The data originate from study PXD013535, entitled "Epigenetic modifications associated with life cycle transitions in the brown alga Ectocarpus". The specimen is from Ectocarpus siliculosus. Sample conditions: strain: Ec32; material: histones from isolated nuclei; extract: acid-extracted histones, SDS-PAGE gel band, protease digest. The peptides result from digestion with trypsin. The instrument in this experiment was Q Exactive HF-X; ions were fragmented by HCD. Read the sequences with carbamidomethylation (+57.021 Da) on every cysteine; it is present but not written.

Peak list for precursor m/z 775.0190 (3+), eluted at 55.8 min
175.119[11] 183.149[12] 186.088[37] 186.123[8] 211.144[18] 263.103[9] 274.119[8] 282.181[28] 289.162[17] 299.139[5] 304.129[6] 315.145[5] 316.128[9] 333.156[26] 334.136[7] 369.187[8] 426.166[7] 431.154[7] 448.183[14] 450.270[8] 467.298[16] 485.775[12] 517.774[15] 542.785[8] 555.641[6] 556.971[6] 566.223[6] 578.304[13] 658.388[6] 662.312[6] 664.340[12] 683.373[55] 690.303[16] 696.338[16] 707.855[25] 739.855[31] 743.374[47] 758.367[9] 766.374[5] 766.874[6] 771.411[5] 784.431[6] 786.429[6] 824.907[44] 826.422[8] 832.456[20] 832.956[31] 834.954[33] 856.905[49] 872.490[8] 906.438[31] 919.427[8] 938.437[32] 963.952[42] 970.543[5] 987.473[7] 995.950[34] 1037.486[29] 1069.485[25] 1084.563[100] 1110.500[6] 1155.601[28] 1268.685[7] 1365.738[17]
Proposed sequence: NAFDYYASGANDM[Oxidation]VTLRENR (prob. 0.90)
Mods: oxidation on M13 | Theoretical neutral mass: 2322.0335 Da | Matched intensity: 48% | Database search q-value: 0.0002 | From protein: Glycolate Oxidase (GOX, D8LDI6) | Organism: Ectocarpus siliculosus | Observed mass: 2322.035 Da | Order not shown by the fragments: N1-A2, Y6-A7, G9-D12, M13-E18
Identified fragments: 175.119 [y1], 186.088 [b2], 289.162 [y2], 315.145 [b3-H2O], 316.128 [b3-NH3], 333.156 [b3], 426.166 [int FDY], 431.154 [b4-NH3], 448.183 [b4], 485.775 [y8-CH4SO²⁺], 517.774 [y8²⁺], 664.340 [y12-CH4SO²⁺], 696.338 [y12²⁺], 707.855 [y13-CH4SO²⁺], 739.855 [y13²⁺], 766.374 [y14-H2O²⁺], 766.874 [y14-H2O²⁺+i], 771.411 [y6-NH3], 824.907 [y15-CH4SO²⁺], 856.905 [y15²⁺], 906.438 [y16-CH4SO²⁺], 938.437 [y16²⁺], 963.952 [y17-CH4SO²⁺], 970.543 [y8-CH4SO], 995.950 [y17²⁺], 1037.486 [y18-CH4SO²⁺], 1069.485 [y18²⁺]